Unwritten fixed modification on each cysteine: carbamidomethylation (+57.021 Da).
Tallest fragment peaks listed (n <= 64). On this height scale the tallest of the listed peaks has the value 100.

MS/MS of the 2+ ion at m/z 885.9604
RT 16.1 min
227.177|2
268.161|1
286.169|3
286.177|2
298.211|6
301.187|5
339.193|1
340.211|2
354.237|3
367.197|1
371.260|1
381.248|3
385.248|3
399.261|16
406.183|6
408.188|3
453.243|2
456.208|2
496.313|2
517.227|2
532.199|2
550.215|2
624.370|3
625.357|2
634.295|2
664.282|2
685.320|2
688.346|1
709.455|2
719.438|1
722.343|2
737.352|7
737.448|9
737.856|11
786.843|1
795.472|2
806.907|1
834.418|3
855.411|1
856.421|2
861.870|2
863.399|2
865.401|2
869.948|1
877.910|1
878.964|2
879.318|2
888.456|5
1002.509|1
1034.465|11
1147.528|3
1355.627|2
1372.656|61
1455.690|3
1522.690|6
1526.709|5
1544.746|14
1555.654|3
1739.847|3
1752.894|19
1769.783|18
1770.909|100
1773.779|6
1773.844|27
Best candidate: IIATPQLGNTQDIACR (99%)
Chemical formula: C74H127N23O25S; Calculated monoisotopic mass: 1769.9094 Da; Precursor error: -1.8 ppm; Taxon: Akkermansia muciniphila; Order not fixed by the main ion series: G8-N9, T10-Q11, D12-I13, A14-R16
Annotation: 1770.909 (precursor+), 1372.656 (y12+), 399.261 (b4+), 1544.746 (y14+), 1034.465 (y9+), 737.856 (y13++ M+1), 737.448 (b7+), 737.352 (y13++), 298.211 (b3+), 406.183 (y3+), 1455.690 (y13-H2O+), 381.248 (b4-H2O+), 624.370 (b6+), 634.295 (y5+), 1355.627 (y12-NH3+), 227.177 (b2+), 863.399 (y7+), 286.177 (int IAT), 496.313 (b5+), 709.455 (a7+), 719.438 (b7-H2O+)

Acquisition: This sample is of Akkermansia muciniphila ATCC BAA-835 origin. Sample details: strain: ATCC BAA-835; treatment: monoculture; medium: BHI base medium; material: cell pellet; time: 24 h. Proteins were digested with trypsin. MS instrument: timsTOF Pro.